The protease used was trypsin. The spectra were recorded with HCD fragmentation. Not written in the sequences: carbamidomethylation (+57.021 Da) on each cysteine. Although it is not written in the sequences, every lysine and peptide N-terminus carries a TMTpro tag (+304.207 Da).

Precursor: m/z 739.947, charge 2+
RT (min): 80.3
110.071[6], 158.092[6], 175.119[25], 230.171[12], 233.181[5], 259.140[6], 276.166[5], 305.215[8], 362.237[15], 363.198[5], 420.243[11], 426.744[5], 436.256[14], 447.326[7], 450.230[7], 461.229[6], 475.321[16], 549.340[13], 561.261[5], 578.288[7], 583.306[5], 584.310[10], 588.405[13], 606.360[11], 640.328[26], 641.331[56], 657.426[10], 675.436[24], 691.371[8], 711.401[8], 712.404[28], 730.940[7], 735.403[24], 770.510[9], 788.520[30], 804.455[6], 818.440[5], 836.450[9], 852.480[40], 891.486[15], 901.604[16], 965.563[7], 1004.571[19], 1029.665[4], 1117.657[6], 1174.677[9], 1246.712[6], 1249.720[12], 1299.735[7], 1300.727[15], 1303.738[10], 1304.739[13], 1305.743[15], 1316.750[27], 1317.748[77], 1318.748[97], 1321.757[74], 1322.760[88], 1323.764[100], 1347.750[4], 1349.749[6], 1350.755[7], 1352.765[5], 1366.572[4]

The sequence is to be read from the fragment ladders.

Precursor: m/z 739.947; charge: 2+; neutral mass: 1477.879 Da.

Start at 19.018 (water plus a proton) and follow the y series from the C-terminus:
y1 175.119: +156.101 = R
y2 276.166: +101.047 = T
y3 363.198: +87.032 = S
y4 450.230: +87.032 = S
y5 578.288: +128.058 = Q
y6 691.371: +113.083 = L/I
y7 804.455: +113.084 = L/I
y8 891.486: +87.031 = S
y9 1004.571: +113.085 = L/I
y10 1117.657: +113.086 = L/I
Delta (MH+ - last y): 361.23 = G with the terminal +304.21

b ions, from the N-terminus, starting at a proton (1.007):
b1 362.237: +361.230 = G with the terminal +304.21
b2 475.321: +113.084 = L/I
b3 588.405: +113.084 = L/I
b4 675.436: +87.031 = S
b5 788.520: +113.084 = L/I
b6 901.604: +113.084 = L/I
b7 1029.665: +128.061 = Q

Matched peptide: GILSLIQSSTR. Calculated mass: 1477.879 Da. The mass differences alone cannot distinguish L from I.

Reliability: 99%
Fragment ions: 158.092 [y1-NH3]; 175.119 [y1]; 259.140 [y2-NH3]; 276.166 [y2]; 305.215 [intact tag]; 362.237 [b1]; 363.198 [y3]; 447.326 [a2]; 450.230 [y4]; 475.321 [b2]; 561.261 [y5-NH3]; 578.288 [y5]; 588.405 [b3]; 657.426 [b4-H2O]; 675.436 [b4]; 691.371 [y6]; 730.940 [precursor-H2O²⁺]; 770.510 [b5-H2O]; 788.520 [b5]; 804.455 [y7]; 891.486 [y8]; 901.604 [b6]; 1004.571 [y9]; 1029.665 [b7]; 1117.657 [y10]